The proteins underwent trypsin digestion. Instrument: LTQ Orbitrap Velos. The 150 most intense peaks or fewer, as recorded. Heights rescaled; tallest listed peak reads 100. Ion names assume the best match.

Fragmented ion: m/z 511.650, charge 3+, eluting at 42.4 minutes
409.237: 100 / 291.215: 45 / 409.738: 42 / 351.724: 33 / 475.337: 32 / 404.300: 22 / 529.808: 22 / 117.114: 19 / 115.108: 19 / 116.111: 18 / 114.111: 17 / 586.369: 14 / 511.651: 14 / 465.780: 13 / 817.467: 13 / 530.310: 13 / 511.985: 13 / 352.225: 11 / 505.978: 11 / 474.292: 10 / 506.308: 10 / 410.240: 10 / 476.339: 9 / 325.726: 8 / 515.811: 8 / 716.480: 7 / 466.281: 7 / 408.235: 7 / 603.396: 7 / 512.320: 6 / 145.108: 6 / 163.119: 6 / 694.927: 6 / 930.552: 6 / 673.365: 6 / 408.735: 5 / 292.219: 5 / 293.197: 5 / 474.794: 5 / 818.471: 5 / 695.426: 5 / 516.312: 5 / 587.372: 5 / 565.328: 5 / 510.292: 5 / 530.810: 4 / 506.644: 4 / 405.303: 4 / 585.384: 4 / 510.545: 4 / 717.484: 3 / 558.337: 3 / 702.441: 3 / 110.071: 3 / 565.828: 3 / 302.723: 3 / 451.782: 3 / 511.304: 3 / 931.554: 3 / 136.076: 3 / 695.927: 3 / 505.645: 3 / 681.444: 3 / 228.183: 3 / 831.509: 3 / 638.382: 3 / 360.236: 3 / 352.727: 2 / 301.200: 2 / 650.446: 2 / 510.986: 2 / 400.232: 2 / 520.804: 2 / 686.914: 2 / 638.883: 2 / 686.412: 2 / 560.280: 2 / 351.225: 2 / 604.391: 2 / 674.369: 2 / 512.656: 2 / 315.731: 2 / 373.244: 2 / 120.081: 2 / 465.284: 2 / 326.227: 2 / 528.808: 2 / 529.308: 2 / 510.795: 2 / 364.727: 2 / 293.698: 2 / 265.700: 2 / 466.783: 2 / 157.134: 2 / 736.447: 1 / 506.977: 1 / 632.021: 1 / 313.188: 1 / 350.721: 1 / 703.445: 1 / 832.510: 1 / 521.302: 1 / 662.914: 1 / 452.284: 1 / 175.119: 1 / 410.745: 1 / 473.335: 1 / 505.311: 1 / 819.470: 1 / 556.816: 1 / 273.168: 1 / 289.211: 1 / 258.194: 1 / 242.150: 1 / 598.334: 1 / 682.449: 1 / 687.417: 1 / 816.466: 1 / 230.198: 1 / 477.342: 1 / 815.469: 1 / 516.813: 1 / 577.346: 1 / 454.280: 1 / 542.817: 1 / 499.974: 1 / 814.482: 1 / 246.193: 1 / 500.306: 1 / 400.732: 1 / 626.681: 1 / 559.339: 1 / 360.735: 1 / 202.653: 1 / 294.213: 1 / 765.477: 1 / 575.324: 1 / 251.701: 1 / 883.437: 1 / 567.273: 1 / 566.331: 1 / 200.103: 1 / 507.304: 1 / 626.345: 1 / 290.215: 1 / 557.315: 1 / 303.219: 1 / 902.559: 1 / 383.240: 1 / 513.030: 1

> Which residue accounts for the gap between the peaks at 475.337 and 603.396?
Observed difference: 128.059. Matching residue: glutamine (Q). Residue mass: 128.059.

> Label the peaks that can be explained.
291.215 y1 | 404.300 y2 | 202.653 y2++ | 475.337 y3 | 603.396 y4 | 716.480 y5 | 831.509 y6 | 638.382 y9++ | 258.194 b1 | 265.700 b2++ | 294.213 b3++ | 702.441 b4 | 351.724 b4++ | 817.467 b5 | 409.237 b5++ | 930.552 b6 | 465.780 b6++ | 529.808 b7++ | 565.328 b8++ | 585.384 y4-H2O | 586.369 y4-NH3 | 814.482 y6-NH3 | 400.232 b5-H2O++ | 520.804 b7-H2O++ | 556.816 b8-NH3++ | 230.198 a1 | 902.559 a6 | 505.645 precursor-H2O+++ | 505.978 precursor-NH3+++ | 511.651 precursor+++ | 200.103 internal QA | 242.150 internal LQ | 313.188 internal LQA | 560.280 internal K[iTRAQ4plex]GDD | 114.111 reporter ion | 115.108 reporter ion | 116.111 reporter ion | 117.114 reporter ion | 292.219 y1 M+1 | 352.225 b4++ M+1 | 352.727 b4++ M+2 | 400.732 b5-H2O++ M+1 | 405.303 y2 M+1 | 409.738 b5++ M+1 | 410.240 b5++ M+2 | 410.745 b5++ M+3 | 466.281 b6++ M+1 | 466.783 b6++ M+2 | 476.339 y3 M+1 | 477.342 y3 M+2 | 506.308 precursor-NH3+++ M+1 | 506.644 precursor-NH3+++ M+2 | 506.977 precursor-NH3+++ M+3 | 511.985 precursor+++ M+1 | 512.320 precursor+++ M+2 | 512.656 precursor+++ M+3 | 521.302 b7-H2O++ M+1 | 530.310 b7++ M+1 | 530.810 b7++ M+2 | 557.315 b8-NH3++ M+1 | 565.828 b8++ M+1 | 566.331 b8++ M+2 | 587.372 y4-NH3 M+1 | 638.883 y9++ M+1 | 703.445 b4 M+1 | 717.484 y5 M+1 | 818.471 b5 M+1 | 819.470 b5 M+2 | 832.510 y6 M+1 | 931.554 b6 M+1

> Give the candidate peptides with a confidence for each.
[iTRAQ4plex]-LK[iTRAQ4plex]GDDLQAIK[iTRAQ4plex]
Confidence: 99%
Alternative assignments: -

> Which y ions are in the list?
y1, y2, y3, y4, y5, y6 and y9.

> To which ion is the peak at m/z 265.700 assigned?
The signal at m/z 265.700 corresponds to b2++, namely the first 2 residues (LK), charge 2+.